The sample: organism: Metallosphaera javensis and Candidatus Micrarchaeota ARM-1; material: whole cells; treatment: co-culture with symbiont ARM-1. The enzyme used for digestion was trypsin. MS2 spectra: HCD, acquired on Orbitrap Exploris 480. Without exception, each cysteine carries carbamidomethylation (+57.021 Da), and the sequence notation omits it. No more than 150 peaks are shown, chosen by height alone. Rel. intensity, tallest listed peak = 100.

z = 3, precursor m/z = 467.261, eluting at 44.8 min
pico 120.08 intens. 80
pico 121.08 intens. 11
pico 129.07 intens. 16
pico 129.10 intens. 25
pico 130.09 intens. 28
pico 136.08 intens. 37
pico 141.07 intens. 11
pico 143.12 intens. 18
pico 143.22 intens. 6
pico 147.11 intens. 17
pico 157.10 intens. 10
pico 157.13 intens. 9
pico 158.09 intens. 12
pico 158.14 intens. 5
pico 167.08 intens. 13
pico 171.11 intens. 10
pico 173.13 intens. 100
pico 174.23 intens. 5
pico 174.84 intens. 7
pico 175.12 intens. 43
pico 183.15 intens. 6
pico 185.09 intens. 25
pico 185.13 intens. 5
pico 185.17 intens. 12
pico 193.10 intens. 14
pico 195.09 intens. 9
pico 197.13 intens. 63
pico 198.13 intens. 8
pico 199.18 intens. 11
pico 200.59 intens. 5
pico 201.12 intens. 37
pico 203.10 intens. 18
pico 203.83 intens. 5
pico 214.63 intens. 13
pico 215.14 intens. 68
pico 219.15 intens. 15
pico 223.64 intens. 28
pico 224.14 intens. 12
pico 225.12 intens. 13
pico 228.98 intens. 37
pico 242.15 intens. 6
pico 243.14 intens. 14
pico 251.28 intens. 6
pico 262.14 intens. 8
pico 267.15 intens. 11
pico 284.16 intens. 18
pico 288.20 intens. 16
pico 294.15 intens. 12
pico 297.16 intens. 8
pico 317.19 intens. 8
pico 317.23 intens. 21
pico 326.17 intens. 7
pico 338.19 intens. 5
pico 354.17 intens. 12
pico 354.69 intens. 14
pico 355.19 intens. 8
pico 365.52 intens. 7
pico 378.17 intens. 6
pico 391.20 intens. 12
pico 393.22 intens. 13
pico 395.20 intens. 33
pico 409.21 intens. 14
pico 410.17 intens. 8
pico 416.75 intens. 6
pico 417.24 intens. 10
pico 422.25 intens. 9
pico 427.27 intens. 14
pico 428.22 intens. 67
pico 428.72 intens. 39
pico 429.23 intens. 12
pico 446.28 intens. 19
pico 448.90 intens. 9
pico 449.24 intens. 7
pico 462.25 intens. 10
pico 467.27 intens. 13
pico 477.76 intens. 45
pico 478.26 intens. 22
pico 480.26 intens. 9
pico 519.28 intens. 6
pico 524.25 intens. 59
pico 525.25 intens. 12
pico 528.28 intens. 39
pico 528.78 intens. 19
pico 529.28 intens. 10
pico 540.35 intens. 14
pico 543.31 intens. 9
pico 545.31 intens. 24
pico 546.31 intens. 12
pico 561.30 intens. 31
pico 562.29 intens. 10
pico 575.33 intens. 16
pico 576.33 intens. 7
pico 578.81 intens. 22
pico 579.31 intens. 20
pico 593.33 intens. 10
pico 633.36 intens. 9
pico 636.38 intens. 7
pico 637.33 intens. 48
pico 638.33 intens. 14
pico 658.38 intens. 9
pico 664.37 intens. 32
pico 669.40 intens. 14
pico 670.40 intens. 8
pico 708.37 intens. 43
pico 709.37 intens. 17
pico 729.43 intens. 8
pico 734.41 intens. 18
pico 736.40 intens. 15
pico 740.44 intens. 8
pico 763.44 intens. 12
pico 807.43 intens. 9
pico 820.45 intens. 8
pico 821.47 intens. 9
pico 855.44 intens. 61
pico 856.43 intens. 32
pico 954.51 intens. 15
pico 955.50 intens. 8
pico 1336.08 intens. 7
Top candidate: GHVVSIAVLEGYR
Confidence in the match: confident
Modified residues: none
Chemical formula: C63H102N18O18
Monoisotopic mass: 1398.7619 Da
Intensity explained: 21%
Bonds covered: 11 of 12
Precursor neutral mass: 1398.761 Da
Order not fixed by the main ion series: G1-H2
Assigned peaks: 136.08 (immonium Y), 158.09 (y1-17), 175.12 (y1), 195.09 (b2), 294.15 (b3), 338.19 (y2), 378.17 (y3-17), 393.22 (b4), 395.20 (y3), 462.25 (b5-18), 480.26 (b5), 524.25 (y4), 525.25 (y4 isotope), 545.31 (y10-17^2), 575.33 (b6-18), 576.33 (b6-18 isotope), 593.33 (b6), 636.38 (a7), 637.33 (y5), 638.33 (y5 isotope), 664.37 (b7), 736.40 (y6), 763.44 (b8), 807.43 (y7)